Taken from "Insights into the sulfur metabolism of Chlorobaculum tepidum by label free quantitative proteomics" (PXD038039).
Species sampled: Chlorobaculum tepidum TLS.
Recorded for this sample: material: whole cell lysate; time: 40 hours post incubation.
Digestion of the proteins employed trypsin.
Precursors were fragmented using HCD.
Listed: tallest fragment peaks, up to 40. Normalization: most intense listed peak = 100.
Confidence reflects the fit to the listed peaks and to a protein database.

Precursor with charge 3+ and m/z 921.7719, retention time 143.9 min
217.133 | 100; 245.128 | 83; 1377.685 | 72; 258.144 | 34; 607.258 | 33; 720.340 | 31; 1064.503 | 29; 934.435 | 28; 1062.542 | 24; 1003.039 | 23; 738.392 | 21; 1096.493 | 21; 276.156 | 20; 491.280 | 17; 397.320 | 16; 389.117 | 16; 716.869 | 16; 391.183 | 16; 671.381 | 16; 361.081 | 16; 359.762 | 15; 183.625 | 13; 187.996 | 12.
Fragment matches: 276.156 (y2 +EK); 391.183 (y3 +D); 607.258 (y5 +SE); 720.340 (y6 +I); 934.435 (y8 +VD); 1062.542 (y9 +K); 1377.685 (y12 +PAF); 1096.493 (y20²⁺); 258.144 (y2-H2O); 217.133 (internal PF-CO); 245.128 (internal PF)
Possible identities:
1) LTPFISSM[Oxidation]GSM[Oxidation]MAPAFKVDISEDEK, 0.30
2) LTPFISSM[Oxidation]GSMM[Oxidation]APAFKVDISEDEK, 0.30
3) LTPFISSMGSM[Oxidation]M[Oxidation]APAFKVDISEDEK, 0.30
Localization is not certain.
Protein match: Heat shock protein, Hsp20 family (CT1970, Q8KB28)
Precursor neutral mass: 2762.294 Da